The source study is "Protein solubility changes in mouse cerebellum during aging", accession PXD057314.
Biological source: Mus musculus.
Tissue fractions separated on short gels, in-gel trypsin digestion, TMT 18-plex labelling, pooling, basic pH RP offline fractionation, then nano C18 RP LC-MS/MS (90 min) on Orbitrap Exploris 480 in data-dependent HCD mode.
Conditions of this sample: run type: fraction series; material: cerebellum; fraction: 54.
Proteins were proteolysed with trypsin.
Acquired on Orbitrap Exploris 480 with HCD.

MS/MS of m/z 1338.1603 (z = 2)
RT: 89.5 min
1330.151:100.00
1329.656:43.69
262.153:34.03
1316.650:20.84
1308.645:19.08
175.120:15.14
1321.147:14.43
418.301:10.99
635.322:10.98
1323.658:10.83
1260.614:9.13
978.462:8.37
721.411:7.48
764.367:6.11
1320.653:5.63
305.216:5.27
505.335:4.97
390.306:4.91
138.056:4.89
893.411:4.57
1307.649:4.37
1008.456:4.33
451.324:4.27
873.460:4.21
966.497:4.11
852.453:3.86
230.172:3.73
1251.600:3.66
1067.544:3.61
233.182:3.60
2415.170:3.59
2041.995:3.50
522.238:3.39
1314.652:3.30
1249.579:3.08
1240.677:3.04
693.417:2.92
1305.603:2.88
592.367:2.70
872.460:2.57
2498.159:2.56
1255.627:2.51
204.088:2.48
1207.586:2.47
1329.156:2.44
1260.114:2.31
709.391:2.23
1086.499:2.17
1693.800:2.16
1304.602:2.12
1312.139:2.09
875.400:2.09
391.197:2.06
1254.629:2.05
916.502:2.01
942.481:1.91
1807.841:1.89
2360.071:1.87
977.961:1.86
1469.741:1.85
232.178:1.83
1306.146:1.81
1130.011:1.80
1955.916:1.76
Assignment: (tmtpro)-LSSEMNTSTVNSAREELMESR
Assignment confidence: high
Modifications: a TMTpro tag on the N-terminus
Monoisotopic mass: 2674.2863 Da
Intensity explained: 62%
Cleavages seen: 16 of 20
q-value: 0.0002
Source protein: Lamin-B1 (Lmnb1, P14733)
Taxon: Mus musculus
Order not fixed by the main ion series: S8-T9, V10-N11, S12-R14
Annotated peaks: 175.120 (y1) | 262.153 (y2) | 305.216 (whole tag) | 390.306 (a1) | 391.197 (y3) | 418.301 (b1) | 505.335 (b2) | 522.238 (y4) | 592.367 (b3) | 635.322 (y5) | 693.417 (a4) | 721.411 (b4) | 764.367 (y6) | 852.453 (b5) | 875.400 (y7-H2O) | 893.411 (y7) | 966.497 (b6) | 977.961 (y17^2) | 1067.544 (b7) | 1207.586 (y10) | 1255.627 (b9) | 1304.602 (y11-NH3) | 1305.603 (y11-NH3 iso1) | 1329.156 (precursor-H2O^2) | 1329.656 (precursor-NH3^2) | 1330.151 (precursor-NH3^2 iso1)